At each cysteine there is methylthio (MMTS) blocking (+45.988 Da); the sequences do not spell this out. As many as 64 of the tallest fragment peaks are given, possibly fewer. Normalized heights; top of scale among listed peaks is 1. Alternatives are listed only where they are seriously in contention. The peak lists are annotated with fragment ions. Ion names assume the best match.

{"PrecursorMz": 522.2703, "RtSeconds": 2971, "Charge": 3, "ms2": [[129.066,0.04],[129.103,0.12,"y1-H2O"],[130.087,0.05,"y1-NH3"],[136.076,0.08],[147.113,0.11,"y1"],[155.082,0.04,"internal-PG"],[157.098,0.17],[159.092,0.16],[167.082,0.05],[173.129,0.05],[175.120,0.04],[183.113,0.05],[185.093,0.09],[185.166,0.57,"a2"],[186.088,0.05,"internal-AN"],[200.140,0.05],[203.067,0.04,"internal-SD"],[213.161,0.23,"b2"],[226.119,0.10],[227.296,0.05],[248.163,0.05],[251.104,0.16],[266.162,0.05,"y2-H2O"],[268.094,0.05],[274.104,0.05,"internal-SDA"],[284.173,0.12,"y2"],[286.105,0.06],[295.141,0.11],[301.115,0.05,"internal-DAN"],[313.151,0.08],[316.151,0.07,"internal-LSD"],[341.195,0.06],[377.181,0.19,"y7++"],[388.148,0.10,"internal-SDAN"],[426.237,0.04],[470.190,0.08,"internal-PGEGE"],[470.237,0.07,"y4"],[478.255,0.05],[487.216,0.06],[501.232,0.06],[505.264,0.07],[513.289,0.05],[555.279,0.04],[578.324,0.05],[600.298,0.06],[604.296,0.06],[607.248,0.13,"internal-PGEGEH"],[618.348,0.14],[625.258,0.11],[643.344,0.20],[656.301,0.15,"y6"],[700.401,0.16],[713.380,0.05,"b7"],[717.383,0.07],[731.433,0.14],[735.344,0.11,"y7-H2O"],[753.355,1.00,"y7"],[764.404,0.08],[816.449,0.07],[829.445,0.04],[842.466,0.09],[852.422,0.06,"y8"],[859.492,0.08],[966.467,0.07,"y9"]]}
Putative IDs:
1. VILSDANVPGEGEHK, 0.99
Modifications: none | Elemental formula: C67H109N19O24 | Mass error: -0.1 ppm | Matched intensity: 53% | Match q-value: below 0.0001

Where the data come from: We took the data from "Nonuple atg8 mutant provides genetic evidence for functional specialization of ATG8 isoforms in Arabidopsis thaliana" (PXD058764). This sample is of Arabidopsis thaliana origin. The sample: strain: Col-0; material: seedlings, 7-day-old; extract: streptavidin pull-down of biotinylated proteins, on-bead trypsin digest. The enzyme used for digestion was trypsin. Fragmentation: HCD; instrument: Orbitrap Exploris 480.